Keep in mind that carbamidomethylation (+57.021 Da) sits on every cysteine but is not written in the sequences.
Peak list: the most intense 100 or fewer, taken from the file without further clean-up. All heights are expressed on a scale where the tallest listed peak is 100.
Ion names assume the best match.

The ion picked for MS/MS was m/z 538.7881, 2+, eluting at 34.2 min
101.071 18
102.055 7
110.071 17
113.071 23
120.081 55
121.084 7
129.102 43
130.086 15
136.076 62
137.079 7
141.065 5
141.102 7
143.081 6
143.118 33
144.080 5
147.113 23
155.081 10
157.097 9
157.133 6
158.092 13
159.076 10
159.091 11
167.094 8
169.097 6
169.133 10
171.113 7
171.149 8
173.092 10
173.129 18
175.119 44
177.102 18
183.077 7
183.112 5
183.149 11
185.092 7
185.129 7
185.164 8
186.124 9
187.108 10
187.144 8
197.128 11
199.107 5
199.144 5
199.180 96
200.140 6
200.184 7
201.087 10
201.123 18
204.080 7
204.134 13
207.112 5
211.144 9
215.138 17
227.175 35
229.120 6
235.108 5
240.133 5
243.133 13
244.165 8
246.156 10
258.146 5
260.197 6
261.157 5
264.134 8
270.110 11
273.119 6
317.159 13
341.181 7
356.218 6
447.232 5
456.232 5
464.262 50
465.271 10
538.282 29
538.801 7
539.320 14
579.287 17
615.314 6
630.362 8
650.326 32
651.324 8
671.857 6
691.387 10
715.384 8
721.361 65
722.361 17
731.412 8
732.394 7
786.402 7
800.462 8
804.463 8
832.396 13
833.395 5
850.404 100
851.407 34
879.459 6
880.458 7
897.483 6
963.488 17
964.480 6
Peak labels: 175.119: y1 +R | 246.156: y2 +A | 464.262: y4 +FA | 579.287: y5 +D | 650.326: y6 +A | 721.361: y7 +A | 850.404: y8 +E | 963.488: y9 +L | 227.175: b2 +LL | 356.218: b3 +E | 158.092: y1-NH3 | 447.232: y4-NH3 | 832.396: y8-H2O | 199.180: a2 | 143.081: internal AA | 173.092: internal EA-CO | 183.077: internal EA-H2O | 201.087: internal EA | 215.138: internal LE-CO | 243.133: internal LE | 102.055: immonium E | 120.081: immonium F | 121.084: immonium F isotope | 200.184: a2 isotope | 651.324: y6 isotope | 722.361: y7 isotope | 833.395: y8-H2O isotope | 851.407: y8 isotope
Best match: LLEAADFAAR, 99%
Modifications: none | Theoretical neutral mass: 1075.5662 Da | Bond coverage: 8 of 9 | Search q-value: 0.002 | Source protein: Guanosine-3',5'-bis(diphosphate) 3'-pyrophosphohydrolase MESH1 (HDDC3, A0A9L0TSB6) | Organism: Equus caballus | Precursor neutral mass: 1075.562 Da | Order taken from the database: F7-A8

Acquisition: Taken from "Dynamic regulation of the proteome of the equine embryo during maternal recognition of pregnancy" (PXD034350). The sample material stems from Equus caballus. Sample details: material: embryo (conceptus). The digestion used trypsin. The measurements used Q Exactive HF as the mass spectrometer and HCD for fragmentation.